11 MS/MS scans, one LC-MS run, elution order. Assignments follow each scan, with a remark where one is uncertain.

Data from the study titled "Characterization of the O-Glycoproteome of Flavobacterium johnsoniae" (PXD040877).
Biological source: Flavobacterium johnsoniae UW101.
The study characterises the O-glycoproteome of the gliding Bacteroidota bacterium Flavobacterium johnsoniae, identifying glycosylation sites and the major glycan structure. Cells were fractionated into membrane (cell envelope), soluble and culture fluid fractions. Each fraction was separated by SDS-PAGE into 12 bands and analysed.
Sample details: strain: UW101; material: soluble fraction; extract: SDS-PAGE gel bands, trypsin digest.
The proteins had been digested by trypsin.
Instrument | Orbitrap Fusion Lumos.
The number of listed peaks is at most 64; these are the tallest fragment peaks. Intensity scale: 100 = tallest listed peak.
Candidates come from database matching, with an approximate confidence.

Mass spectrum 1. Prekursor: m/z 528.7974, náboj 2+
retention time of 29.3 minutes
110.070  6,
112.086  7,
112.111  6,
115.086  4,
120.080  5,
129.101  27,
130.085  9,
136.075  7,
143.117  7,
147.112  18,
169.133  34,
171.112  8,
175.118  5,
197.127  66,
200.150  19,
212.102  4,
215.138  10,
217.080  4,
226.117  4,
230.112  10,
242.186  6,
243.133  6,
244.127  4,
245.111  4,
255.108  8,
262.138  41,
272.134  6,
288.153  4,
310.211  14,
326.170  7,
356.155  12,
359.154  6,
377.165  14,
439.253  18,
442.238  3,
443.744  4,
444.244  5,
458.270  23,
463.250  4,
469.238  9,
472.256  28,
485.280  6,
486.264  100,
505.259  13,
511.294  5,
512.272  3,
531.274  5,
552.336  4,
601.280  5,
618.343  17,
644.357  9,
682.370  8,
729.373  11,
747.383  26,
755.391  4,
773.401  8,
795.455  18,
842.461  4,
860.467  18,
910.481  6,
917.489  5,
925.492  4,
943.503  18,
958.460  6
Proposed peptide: [Delta:H(2)C(2)]-LGLELKDDK
P(correct): 45%
Also possible: something else - 55%
Peaks accounted for: 197.127 (b2) | 262.138 (y2) | 169.133 (a2) | 129.101 (y1-H2O) | 747.383 (y6) | 860.467 (y7) | 439.253 (b4) | 795.455 (b7) | 147.112 (y1) | 618.343 (y5) | 377.165 (y3) | 310.211 (b3) | 505.259 (y4) | 729.373 (y6-H2O) | 215.138 (internal LE-CO) | 130.085 (y1-NH3) | 171.112 (internal GL) | 143.117 (internal GL-CO) | 243.133 (internal LE) | 112.111 (a1) | 910.481 (b8) | 359.154 (y3-H2O) | 242.186 (internal LK) | 917.489 (y8) | 245.111 (y2-NH3) | 244.127 (y2-H2O) | 552.336 (b5) | 842.461 (y7-H2O)

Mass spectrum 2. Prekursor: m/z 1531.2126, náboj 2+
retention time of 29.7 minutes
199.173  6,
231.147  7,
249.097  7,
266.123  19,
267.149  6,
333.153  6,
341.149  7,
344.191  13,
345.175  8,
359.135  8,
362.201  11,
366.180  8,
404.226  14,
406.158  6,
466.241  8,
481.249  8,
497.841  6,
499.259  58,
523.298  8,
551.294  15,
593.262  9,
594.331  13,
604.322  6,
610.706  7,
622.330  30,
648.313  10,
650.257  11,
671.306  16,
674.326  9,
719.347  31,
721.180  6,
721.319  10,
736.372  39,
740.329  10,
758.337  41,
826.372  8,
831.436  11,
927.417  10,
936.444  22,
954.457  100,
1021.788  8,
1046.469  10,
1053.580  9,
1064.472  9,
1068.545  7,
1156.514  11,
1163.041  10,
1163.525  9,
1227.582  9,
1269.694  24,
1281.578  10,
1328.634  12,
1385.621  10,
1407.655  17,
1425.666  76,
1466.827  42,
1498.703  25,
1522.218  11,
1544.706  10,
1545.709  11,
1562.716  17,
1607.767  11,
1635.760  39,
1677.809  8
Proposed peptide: KGAFFANPC[Carbamidomethyl]YTQIHPTC[Carbamidomethyl]IPVSGDHQSK with an M+1 precursor
P(correct): 99%
Also possible: none in contention
Peaks accounted for: 954.457 (y9) | 1425.666 (y13) | 499.259 (y4) | 758.337 (y7) | 1635.760 (b14) | 736.372 (b7) | 719.347 (b7-NH3) | 622.330 (b6) | 1498.703 (b13) | 936.444 (y9-H2O) | 266.123 (internal HQ) | 1562.716 (y14) | 1407.655 (y13-H2O) | 671.306 (y6) | 551.294 (b5) | 404.226 (b4) | 594.331 (a6) | 344.191 (y3-H2O) | 650.257 (internal PC[Carbamidomethyl]YTQ) | 1607.767 (a14) | 362.201 (y3) | 1545.709 (y14-NH3) | 1156.514 (b10) | 1385.621 (b12) | 1544.706 (y14-H2O) | 1163.041 (y20++) | 1281.578 (b23++) | 740.329 (y7-H2O) | 593.262 (internal PVSGDH) | 345.175 (y3-NH3) | 481.249 (y4-H2O) | 523.298 (a5) | 359.135 (internal PTC[Carbamidomethyl]) | 366.180 (internal AFF) | 333.153 (internal FAN) | 604.322 (b6-H2O)

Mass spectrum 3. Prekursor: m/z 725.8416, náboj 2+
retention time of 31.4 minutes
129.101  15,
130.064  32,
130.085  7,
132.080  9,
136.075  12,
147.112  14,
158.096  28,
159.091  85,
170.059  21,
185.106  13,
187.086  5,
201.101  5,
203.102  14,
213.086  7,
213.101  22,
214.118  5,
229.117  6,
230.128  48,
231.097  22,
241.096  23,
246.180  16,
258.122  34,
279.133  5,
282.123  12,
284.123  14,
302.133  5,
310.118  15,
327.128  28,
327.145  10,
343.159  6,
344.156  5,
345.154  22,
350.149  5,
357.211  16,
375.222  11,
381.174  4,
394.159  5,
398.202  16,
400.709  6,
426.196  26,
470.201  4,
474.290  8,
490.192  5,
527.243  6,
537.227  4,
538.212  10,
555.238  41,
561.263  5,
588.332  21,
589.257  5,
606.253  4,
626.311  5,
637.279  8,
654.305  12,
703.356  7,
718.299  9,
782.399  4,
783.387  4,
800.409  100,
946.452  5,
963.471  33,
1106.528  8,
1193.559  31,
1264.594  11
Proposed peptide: WASE[Methyl]YPDNVEVK
P(correct): 90%
Also possible: none in contention
Peaks accounted for: 800.409 (y7) | 159.091 (immonium W) | 230.128 (a2) | 555.238 (internal PDNVE) | 258.122 (b2) | 963.471 (y8) | 1193.559 (y10) | 327.128 (internal PDN) | 426.196 (internal PDNV) | 345.154 (b3) | 231.097 (internal SE[Methyl]) | 588.332 (y5) | 357.211 (y3-H2O) | 246.180 (y2) | 129.101 (y1-H2O) | 147.112 (y1) | 284.123 (internal ASE[Methyl]-H2O) | 203.102 (internal SE[Methyl]-CO) | 136.075 (immonium Y) | 654.305 (internal PDNVEV) | 375.222 (y3) | 1264.594 (y11) | 327.145 (b3-H2O) | 1106.528 (y9) | 474.290 (y4) | 213.086 (internal PD) | 130.085 (y1-NH3) | 703.356 (y6) | 400.709 (y7++) | 343.159 (internal NVE) | 229.117 (internal VE) | 394.159 (internal SE[Methyl]Y) | 214.118 (internal NV) | 946.452 (y8-NH3) | 302.133 (internal ASE[Methyl]) | 490.192 (internal YPDN) | 782.399 (y7-H2O) | 470.201 (b4-H2O) | 783.387 (y7-NH3)

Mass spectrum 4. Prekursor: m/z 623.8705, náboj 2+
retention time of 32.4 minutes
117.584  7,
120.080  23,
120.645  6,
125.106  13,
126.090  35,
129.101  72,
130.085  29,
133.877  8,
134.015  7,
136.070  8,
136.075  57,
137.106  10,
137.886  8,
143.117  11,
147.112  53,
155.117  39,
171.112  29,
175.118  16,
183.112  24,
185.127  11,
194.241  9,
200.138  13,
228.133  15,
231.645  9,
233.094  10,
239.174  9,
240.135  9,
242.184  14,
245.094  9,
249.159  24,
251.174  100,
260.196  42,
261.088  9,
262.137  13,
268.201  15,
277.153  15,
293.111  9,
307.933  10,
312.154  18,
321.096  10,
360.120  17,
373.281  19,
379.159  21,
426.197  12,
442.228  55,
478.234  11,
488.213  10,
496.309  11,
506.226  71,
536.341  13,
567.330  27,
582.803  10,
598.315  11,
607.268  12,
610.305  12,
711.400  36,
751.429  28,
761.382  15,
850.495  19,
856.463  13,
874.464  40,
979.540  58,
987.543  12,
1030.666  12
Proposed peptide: [Delta:H(2)C(2)]-IKEVSQYILK
P(correct): 85%
Also possible: something else - 15%
Peaks accounted for: 251.174 (b2-NH3) | 129.101 (y1-H2O) | 979.540 (y8) | 136.075 (immonium Y) | 147.112 (y1) | 260.196 (y2) | 874.464 (b7) | 711.400 (b6) | 130.085 (y1-NH3) | 751.429 (y6) | 379.159 (internal SQY) | 373.281 (y3) | 850.495 (y7) | 268.201 (b2) | 242.184 (y2-H2O) | 536.341 (y4) | 987.543 (b8) | 496.309 (b4)

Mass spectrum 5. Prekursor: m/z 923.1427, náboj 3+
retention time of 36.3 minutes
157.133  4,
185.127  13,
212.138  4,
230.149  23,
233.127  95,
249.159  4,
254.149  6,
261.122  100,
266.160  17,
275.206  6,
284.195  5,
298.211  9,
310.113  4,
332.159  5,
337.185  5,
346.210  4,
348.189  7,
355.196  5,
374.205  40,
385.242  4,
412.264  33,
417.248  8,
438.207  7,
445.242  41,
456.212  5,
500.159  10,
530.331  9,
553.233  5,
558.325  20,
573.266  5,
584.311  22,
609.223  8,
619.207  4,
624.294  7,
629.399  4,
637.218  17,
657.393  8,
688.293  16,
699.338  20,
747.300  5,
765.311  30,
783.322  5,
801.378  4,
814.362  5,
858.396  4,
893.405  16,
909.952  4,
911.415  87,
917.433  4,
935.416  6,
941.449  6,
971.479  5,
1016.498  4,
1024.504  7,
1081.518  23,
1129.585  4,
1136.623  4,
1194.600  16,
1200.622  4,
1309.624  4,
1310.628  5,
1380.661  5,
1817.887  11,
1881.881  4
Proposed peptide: PYIALVTKPGVTM[Oxidation]ADLGIPDDGDHKK
P(correct): 90%
Also possible: PYIALVTKP[Oxidation]GVTMADLGIPDDGDHKK - 10%
The doubt is over which residue is modified.
Peaks accounted for for the first candidate: 261.122 (b2) | 233.127 (a2) | 911.415 (y8) | 445.242 (b4) | 374.205 (b3) | 412.264 (y3) | 1081.518 (y10) | 230.149 (internal TK) | 584.311 (y5) | 558.325 (b5) | 699.338 (y6) | 266.160 (internal HK) | 637.218 (internal PDDGDH) | 893.405 (y8-H2O) | 1194.600 (y11) | 185.127 (internal IA) | 1817.887 (y18-CH4SO) | 500.159 (internal PDDGD) | 530.331 (a5) | 298.211 (internal IAL) | 657.393 (b6) | 417.248 (a4) | 348.189 (internal YIA) | 1024.504 (y9) | 438.207 (internal GDHK) | 941.449 (y18++) | 275.206 (y2) | 254.149 (internal PGV) | 814.362 (y7) | 1310.628 (y12 13C) | 456.212 (y8++) | 1380.661 (y13) | 284.195 (internal ALV) | 355.196 (internal PGVT) | 573.266 (internal PGVTM[Oxidation]A) | 1881.881 (y18) | 346.210 (a3) | 385.242 (internal ALVT) | 157.133 (internal IA-CO) | 1309.624 (y12) | 212.138 (internal TK-H2O) | 310.113 (internal GDH) | 629.399 (a6)

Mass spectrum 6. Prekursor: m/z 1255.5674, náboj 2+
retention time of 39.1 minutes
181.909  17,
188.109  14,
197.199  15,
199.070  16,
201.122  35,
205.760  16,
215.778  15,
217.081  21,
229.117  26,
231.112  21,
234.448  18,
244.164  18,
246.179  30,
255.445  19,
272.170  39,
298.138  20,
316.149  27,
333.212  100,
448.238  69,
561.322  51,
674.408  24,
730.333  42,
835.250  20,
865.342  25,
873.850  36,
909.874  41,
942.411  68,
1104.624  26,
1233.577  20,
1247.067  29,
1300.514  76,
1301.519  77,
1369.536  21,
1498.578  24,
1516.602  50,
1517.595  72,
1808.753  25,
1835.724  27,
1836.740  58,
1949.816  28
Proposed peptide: unassigned

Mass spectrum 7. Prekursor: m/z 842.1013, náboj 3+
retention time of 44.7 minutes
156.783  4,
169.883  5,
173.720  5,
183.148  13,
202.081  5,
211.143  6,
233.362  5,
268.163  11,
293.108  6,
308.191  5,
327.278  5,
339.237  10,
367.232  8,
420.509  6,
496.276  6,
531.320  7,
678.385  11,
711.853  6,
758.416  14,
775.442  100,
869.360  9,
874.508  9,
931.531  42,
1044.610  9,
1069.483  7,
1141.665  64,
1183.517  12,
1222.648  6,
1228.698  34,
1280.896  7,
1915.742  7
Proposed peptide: AKEDDFYLSNISPLGVPFNTLR[Dimethyl]
P(correct): 85%
Also possible: something else - 15%
Peaks accounted for: 775.442 (y6) | 1141.665 (y10) | 931.531 (y8) | 1228.698 (y11) | 758.416 (y6-NH3) | 183.148 (internal PL-CO) | 1183.517 (b10) | 678.385 (y5) | 268.163 (internal PLG) | 1044.610 (y9) | 874.508 (y7) | 869.360 (b7) | 367.232 (internal PLGV) | 531.320 (y4) | 1069.483 (b9) | 211.143 (internal PL) | 202.081 (internal SN)

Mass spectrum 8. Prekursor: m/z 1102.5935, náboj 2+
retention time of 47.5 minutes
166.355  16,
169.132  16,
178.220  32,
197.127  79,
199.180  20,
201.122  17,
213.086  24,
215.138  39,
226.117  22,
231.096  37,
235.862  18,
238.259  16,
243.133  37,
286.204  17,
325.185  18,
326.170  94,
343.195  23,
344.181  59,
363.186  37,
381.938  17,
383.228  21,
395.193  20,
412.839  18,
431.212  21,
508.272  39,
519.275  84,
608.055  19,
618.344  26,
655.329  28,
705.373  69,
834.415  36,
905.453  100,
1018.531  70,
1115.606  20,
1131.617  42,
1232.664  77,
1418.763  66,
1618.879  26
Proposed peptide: LTEIESLSVTLLAESVK[Formyl]SEK
P(correct): 90%
Also possible: none in contention
Peaks accounted for: 905.453 (y8) | 326.170 (b3-H2O) | 519.275 (y4) | 197.127 (b2-H2O) | 1232.664 (y11) | 1018.531 (y9) | 705.373 (y6) | 1418.763 (y13) | 344.181 (b3) | 1131.617 (y10) | 215.138 (b2) | 363.186 (y3) | 243.133 (internal EI) | 231.096 (internal TE) | 834.415 (y7) | 655.329 (b6-H2O) | 618.344 (y5) | 1618.879 (y15) | 213.086 (internal TE-H2O) | 343.195 (internal SVK[Formyl]) | 325.185 (internal SVK[Formyl]-H2O) | 201.122 (internal SL)

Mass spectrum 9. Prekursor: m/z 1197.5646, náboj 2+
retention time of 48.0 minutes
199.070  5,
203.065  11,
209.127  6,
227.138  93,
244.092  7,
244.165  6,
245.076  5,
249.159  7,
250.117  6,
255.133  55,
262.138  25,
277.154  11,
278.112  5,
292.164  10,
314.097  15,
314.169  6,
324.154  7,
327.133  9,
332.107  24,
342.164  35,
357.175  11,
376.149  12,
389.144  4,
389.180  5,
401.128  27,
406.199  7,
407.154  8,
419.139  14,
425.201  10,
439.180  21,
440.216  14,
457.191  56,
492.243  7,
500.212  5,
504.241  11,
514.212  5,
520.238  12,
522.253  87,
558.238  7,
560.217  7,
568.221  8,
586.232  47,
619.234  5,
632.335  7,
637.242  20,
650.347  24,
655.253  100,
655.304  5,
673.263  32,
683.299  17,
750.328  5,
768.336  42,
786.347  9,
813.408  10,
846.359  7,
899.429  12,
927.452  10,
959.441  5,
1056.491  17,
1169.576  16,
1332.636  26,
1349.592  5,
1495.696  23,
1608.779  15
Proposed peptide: [Delta:H(2)C(2)]-DLSDESILYYIENYKPYDK
P(correct): 90%
Also possible: none in contention
Peaks accounted for: 655.253 (b6-H2O) | 227.138 (a2) | 522.253 (y4) | 457.191 (b4) | 255.133 (b2) | 586.232 (b5) | 768.336 (b7-H2O) | 342.164 (b3) | 673.263 (b6) | 1332.636 (y10) | 262.138 (y2) | 650.347 (y5) | 332.107 (internal SDE) | 1495.696 (y11) | 439.180 (b4-H2O) | 1056.491 (y8) | 1169.576 (y9) | 1608.779 (y12) | 314.097 (internal SDE-H2O) | 419.139 (internal SDES) | 440.216 (internal LYY) | 376.149 (internal PYD) | 520.238 (internal YIEN) | 899.429 (b8) | 504.241 (y4-H2O) | 277.154 (internal LY) | 357.175 (internal IEN) | 203.065 (internal SD) | 927.452 (y7) | 425.201 (y3) | 813.408 (y6) | 292.164 (internal YK) | 327.133 (internal YY) | 786.347 (b7) | 568.221 (b5-H2O) | 407.154 (internal ENY) | 244.092 (internal EN) | 324.154 (b3-H2O) | 632.335 (y5-H2O) | 558.238 (a5) | 249.159 (internal LY-CO) | 314.169 (a3) | 250.117 (internal NY-CO) | 278.112 (internal NY) | 245.076 (internal DE) | 389.144 (internal ENY-H2O)

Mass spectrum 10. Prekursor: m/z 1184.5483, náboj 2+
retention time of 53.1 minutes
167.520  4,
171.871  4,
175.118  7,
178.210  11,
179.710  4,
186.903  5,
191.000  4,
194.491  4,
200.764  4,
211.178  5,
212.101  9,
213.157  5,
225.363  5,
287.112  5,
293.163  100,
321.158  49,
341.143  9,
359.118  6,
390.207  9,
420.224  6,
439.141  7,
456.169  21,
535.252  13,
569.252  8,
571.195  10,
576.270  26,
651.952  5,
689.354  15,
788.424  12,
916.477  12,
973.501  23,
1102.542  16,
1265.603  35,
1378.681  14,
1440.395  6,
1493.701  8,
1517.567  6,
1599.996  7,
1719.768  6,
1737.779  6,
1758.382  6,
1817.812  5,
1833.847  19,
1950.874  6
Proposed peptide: [Delta:H(2)C(2)]-FFVDPNEDIYEGQVIGENTR
P(correct): 85%
Also possible: something else - 15%
Peaks accounted for: 293.163 (a2) | 321.158 (b2) | 1265.603 (y11) | 576.270 (y5) | 973.501 (y9) | 456.169 (internal DPNE) | 1833.847 (y16) | 1102.542 (y10) | 689.354 (y6) | 1378.681 (y12) | 535.252 (b4) | 788.424 (y7) | 916.477 (y8) | 212.101 (internal PN) | 341.143 (internal PNE) | 390.207 (y3) | 1493.701 (y13) | 569.252 (internal PNEDI) | 175.118 (y1) | 359.118 (internal NED) | 420.224 (b3) | 1719.768 (y15-NH3) | 213.157 (internal VI)

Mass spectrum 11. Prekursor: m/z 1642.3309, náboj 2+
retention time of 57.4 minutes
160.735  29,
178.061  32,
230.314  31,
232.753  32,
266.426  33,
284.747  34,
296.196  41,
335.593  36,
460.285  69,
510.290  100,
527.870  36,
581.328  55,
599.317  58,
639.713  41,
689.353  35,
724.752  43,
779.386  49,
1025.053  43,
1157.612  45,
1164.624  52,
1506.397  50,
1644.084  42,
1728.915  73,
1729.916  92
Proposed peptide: [Delta:H(2)C(2)]-LGVVDASEC[Carbamidomethyl]PPTFGVPFDLVNGIIAGGDTAIR
P(correct): 40%
Also possible: something else - 60%
Peaks accounted for: 510.290 (b5) | 1729.916 (y17 13C) | 1728.915 (y17) | 460.285 (y4) | 599.317 (internal PPTFGV) | 581.328 (b6) | 779.386 (b8-H2O) | 1157.612 (y12) | 296.196 (b3) | 689.353 (y7)